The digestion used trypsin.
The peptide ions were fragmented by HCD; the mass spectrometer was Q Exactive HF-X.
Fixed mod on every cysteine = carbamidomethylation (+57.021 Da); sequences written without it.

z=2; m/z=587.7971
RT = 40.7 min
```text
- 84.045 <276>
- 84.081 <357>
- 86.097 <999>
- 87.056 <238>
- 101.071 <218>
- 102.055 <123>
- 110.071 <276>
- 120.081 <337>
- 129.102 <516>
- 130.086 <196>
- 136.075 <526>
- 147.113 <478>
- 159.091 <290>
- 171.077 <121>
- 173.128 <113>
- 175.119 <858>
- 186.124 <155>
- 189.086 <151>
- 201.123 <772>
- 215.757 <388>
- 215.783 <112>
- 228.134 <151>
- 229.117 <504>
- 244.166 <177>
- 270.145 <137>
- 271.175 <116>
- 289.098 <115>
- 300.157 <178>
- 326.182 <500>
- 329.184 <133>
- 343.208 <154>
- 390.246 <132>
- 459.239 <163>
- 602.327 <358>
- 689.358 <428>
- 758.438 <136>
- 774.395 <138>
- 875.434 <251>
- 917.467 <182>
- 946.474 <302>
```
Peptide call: DIAWSPDSKR, 99%
Chemical formula: C51H79N15O17
Theoretical neutral mass: 1173.5778 Da
Explained intensity: 46%
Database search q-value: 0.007
Identified fragments:
imm K-NH3: 84.081
imm L/I: 86.097
imm W: 159.091
y(1): 175.119
a(2): 201.123
b(2): 229.117
b(3): 300.157
y(3): 390.246
y(5): 602.327
y(6): 689.358
y(7): 875.434
y(8): 946.474